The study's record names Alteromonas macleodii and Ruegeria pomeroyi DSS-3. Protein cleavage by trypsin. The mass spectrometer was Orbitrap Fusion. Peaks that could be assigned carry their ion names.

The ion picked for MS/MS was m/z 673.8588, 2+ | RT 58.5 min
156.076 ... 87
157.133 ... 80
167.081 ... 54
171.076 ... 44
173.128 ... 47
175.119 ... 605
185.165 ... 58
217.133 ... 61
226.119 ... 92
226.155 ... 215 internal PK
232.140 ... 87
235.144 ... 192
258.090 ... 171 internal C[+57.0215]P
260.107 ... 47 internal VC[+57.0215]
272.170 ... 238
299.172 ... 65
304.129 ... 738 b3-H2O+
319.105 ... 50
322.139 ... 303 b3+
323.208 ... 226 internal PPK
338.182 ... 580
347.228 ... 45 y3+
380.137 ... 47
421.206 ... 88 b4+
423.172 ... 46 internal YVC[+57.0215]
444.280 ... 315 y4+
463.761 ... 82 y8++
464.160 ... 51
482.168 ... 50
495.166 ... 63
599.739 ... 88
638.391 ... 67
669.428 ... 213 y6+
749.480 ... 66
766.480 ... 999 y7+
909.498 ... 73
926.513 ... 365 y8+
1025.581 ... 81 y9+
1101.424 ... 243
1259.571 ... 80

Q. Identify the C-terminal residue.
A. K = lysine.

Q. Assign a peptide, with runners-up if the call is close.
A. GTYVC[+57.0215]PPKPSLK 99%

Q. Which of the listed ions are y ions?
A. y3, y4, y6, y7, y8 and y9.